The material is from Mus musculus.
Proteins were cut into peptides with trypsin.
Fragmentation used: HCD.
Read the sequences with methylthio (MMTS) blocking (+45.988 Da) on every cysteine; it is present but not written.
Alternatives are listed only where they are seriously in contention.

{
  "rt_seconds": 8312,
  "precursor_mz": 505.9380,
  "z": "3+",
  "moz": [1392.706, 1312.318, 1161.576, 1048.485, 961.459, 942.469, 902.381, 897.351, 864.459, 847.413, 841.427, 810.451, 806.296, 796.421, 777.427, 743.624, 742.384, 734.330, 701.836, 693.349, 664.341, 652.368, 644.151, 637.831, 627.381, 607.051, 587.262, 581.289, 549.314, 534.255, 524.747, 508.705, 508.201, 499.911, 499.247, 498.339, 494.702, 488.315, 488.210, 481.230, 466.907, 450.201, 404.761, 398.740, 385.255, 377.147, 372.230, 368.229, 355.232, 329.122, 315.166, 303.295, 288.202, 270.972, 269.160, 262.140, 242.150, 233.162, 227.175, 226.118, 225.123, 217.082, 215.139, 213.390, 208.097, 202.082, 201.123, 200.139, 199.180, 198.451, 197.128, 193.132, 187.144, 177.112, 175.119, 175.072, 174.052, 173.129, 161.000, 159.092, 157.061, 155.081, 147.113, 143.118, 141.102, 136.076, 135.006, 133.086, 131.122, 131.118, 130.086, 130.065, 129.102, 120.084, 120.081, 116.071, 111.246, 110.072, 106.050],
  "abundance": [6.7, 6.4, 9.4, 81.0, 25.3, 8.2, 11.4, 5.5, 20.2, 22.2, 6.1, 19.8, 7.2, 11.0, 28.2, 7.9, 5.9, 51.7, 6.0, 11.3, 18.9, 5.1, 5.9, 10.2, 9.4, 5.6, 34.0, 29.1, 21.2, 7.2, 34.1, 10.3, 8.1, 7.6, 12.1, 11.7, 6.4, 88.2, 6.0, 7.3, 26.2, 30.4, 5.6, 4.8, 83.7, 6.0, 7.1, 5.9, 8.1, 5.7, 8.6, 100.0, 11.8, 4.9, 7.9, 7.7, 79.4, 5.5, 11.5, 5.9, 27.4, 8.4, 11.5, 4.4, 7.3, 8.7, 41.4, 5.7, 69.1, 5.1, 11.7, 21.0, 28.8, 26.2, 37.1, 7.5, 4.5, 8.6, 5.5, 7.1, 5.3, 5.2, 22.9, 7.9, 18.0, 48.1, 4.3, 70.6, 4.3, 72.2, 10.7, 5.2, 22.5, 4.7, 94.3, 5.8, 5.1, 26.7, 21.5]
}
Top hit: LQLLSNLFHGMDK, almost certain
PTMs: none
Chemical formula: C68H110N18O19S
Calculated monoisotopic mass: 1514.7915 Da
Intensity explained: 34%
Bond coverage: 10 of 12
Taxon: Mus musculus
Neutral mass: 1514.792 Da
Order not shown by the fragments: L1-Q2, G10-M11
Fragment annotation:
110.07	immonium H
120.08	immonium F
129.10	y1-H2O
130.09	y1-NH3
147.11	y1
225.12	b2-NH3
242.15	b2
262.14	y2
315.17	internal-LSN
355.23	b3
450.20	y4
481.23	y8 2+
524.75	y9 2+
581.29	y10 2+
587.26	y5
637.83	y11 2+
652.37	b6-NH3
693.35	y12-NH3 2+
734.33	y6
847.41	y7
961.46	y8
1048.49	y9
1161.58	y10